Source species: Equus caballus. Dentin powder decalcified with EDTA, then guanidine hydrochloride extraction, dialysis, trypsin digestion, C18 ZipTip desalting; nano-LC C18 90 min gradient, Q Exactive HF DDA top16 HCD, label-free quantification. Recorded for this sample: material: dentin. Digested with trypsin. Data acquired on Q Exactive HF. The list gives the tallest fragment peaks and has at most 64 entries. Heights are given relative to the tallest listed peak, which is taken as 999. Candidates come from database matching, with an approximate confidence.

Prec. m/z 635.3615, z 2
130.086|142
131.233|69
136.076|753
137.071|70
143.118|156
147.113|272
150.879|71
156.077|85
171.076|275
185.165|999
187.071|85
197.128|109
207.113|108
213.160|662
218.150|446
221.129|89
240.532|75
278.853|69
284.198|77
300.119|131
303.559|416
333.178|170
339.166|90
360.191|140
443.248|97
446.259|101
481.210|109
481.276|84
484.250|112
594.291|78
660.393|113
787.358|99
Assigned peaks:
ion	m/z
y1 +K	147.113
y2 +A	218.150
y3 +N[+0.9840]	333.178
y4 +I	446.259
y6 +TL	660.393
b2 +LV	213.160
b3 +A	284.198
y1-NH3	130.086
a2	185.165
int(N[+0.9840]A)	187.071
int(TLIN[+0.9840])	443.248
imm. Y	136.076
Putative IDs: {"LVAYYTLIN[+0.9840]AK": "99%"}
Mods: deamidation on N9; Precursor mass error: +5.4 ppm; Intensity explained: 62%; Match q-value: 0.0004; Measured neutral mass: 1268.708 Da; Order not shown by the fragments: L1-V2, T6-L7